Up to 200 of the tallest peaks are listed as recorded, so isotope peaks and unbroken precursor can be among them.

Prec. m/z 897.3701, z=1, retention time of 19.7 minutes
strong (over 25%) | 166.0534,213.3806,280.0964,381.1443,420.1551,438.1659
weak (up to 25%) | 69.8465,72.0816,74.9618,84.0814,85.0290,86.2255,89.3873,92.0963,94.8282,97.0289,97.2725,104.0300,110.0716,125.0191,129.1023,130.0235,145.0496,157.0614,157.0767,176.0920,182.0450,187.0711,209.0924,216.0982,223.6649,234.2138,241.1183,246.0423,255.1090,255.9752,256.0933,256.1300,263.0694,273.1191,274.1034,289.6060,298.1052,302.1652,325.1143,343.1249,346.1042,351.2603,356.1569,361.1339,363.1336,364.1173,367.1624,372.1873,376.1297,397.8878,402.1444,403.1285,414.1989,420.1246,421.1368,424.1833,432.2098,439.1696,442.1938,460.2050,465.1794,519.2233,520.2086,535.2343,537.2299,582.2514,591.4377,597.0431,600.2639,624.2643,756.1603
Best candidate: GESSVGTNM(ox) (0.99)
Modified residues: oxidation on M9; Mass error: +9.2 ppm; Matched intensity: 60%; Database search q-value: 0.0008; Species: Homo sapiens; Observed mass: 896.363 Da
Ions assigned:
y2	280.0964
y4-18	420.1551
y4	438.1659
y1	166.0534
y3	381.1443
y4-17	421.1368
y5	537.2299
b2	187.0711
b4-18	343.1249
b3	274.1034
y5-18	519.2233
b5-18	442.1938
y2-64	216.0982
int. GTN-18	255.1090
a5	432.2098
int. GTN	273.1191
b7-18	600.2639
y3-18	363.1336
y5-17	520.2086
imm(V)	72.0816
b4	361.1339
y6	624.2643
b5	460.2050
y4 isotope	439.1696
int. VGTN	372.1873

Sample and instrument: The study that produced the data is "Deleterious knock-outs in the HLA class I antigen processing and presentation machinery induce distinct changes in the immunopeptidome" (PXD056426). The sample derives from Homo sapiens. Sample details: strain: HAP1; material: cultured cells; extract: HLA class I immunopeptides (W6/32 immunoprecipitation). A protease was not used on the sample before the peptides were measured. Mass spectrometer: Q Exactive HF. Fragmentation method: HCD.